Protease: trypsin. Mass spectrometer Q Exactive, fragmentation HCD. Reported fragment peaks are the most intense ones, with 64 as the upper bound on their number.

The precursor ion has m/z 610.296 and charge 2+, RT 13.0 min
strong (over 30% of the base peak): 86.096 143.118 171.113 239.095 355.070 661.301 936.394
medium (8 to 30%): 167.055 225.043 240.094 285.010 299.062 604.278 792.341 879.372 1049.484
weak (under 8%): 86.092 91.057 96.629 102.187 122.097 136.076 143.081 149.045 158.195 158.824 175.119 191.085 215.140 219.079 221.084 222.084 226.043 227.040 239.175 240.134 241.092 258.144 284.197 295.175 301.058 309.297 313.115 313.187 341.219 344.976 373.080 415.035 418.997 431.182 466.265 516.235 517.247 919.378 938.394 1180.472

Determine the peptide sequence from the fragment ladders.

The precursor has m/z 610.296 and charge 2+, which gives a neutral mass of 1218.577 Da.

y ladder, read from the C-terminal end, beginning with water plus a proton (19.018):
y1 175.119: +156.101 = R
y(n) 517.247: +342.128 = a stretch that the mass alone does not identify
y(n) 604.278: +87.031 = S
y(n) 661.301: +57.023 = G
y(n) 792.341: +131.040 = M
y(n) 879.372: +87.031 = S
y(n) 936.394: +57.022 = G
y(n) 1049.484: +113.090 = L/I
Final y -> MH+: 170.10 = a gap consistent with A + V, or G + L/I

b ladder as read from the N-terminus, with a proton (1.007) as the base:
b2 171.113: +170.106 = a gap consistent with A + V, or G + L/I
b3 284.197: +113.084 = L/I
b4 341.219: +57.022 = G

Sequence with mass gaps: <170.106>LGSMGS<342.128>R. Mass does not tell L from I, so L stands for either.

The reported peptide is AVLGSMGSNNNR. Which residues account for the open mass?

The gap of 170.106 is AV, calculated 170.106.
The gap of 342.128 is NNN, calculated 342.129.
Calculated mass 1218.578 Da; observed 1218.577 Da.

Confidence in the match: secure
Peak assignments: [(86.096, "immonium L/I"), (143.118, "a2"), (171.113, "b2"), (175.119, "y1"), (191.085, "internal-SM-CO"), (219.079, "internal-SM"), (240.134, "internal-LGS-H2O"), (258.144, "internal-LGS"), (284.197, "b3"), (341.219, "b4"), (431.182, "y8-H2O^2+"), (516.235, "y10-H2O^2+"), (517.247, "y4"), (604.278, "y5"), (661.301, "y6"), (792.341, "y7"), (879.372, "y8"), (936.394, "y9"), (1049.484, "y10")]